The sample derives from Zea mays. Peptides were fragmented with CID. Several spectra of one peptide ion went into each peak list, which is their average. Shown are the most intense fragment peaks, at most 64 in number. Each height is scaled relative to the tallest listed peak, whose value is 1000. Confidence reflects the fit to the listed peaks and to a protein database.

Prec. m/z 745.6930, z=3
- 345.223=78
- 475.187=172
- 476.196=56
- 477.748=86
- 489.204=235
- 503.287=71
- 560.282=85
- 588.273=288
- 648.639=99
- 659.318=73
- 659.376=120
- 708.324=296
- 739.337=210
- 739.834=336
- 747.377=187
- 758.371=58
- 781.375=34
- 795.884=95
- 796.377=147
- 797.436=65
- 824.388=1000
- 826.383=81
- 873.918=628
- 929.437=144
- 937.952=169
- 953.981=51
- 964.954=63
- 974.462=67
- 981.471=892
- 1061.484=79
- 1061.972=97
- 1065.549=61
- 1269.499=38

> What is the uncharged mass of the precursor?
Mass (neutral) 2234.057 Da, computed as (m/z − 1.00728) × 3.

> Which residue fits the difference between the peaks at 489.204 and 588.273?
Peak-to-peak difference 99.069; matches valine (V), residue mass 99.068.

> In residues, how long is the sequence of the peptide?
A total of 21 residues.

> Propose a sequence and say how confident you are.
IC[Carbamidomethyl]SQVGLC[Carbamidomethyl]TFDGTHGVSAGIR 99%

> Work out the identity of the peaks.
345.223 (y3), 475.187 (internal C[Carbamidomethyl]SQV), 476.196 (internal C[Carbamidomethyl]SQV M+1), 477.748 (y10 2+), 489.204 (b4), 503.287 (y5), 560.282 (a5), 588.273 (b5), 659.318 (y13 2+), 659.376 (y7), 739.337 (y14 2+), 739.834 (y14 2+ M+1), 758.371 (b7), 795.884 (y15 2+), 796.377 (y15 2+ M+1), 824.388 (y16 2+), 873.918 (y17 2+), 929.437 (y18-NH3 2+), 937.952 (y18 2+), 981.471 (y19 2+), 1061.484 (y20 2+), 1061.972 (y20 2+ M+1)

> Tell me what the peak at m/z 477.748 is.
The peak at m/z 477.748 is y10 2+: the last 10 residues (GTHGVSAGIR), charge 2+.

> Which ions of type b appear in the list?
b4, b5 and b7.